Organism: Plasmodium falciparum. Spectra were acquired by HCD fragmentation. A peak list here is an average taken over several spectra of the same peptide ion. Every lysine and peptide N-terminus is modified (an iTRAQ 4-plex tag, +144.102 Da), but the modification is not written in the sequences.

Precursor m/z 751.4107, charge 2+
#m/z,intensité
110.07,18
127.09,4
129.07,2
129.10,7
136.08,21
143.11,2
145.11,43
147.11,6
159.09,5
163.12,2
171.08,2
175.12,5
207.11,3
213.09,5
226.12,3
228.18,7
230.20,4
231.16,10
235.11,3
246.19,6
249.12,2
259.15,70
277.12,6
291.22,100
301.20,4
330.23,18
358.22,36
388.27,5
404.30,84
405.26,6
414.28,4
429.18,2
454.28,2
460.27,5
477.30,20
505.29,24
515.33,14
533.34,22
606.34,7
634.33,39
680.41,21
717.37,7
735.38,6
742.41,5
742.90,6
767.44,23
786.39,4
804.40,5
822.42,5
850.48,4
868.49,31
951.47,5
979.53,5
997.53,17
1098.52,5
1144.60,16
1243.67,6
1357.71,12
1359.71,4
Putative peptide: NVFETSFELK
Conf.: 0.99
PTMs: only the fixed ones
Monoisotopic mass: 1500.8068 Da
Assigned peaks: y1 at 291.22, y2 at 404.30, b1 at 259.15, cleaved tag at 145.11, b4 at 634.33, b2 at 358.22, y6 at 868.49, b3 at 505.29, y5 at 767.44, y3 at 533.34, y4 at 680.41, a3 at 477.30, a2 at 330.23, y7 at 997.53, y8 at 1144.60, y3-H2O at 515.33, a1 at 231.16, b5-H2O at 717.37, a4 at 606.34, int FE at 277.12, precursor-NH3²⁺ at 742.90, b5 at 735.38, y9 at 1243.67, precursor-H2O²⁺ at 742.41, b6-H2O at 804.40, b6 at 822.42, b7-H2O at 951.47, b8 at 1098.52, y7-H2O at 979.53, y6-H2O at 850.48, int SF-CO at 207.11, int SF at 235.11, int FE-CO at 249.12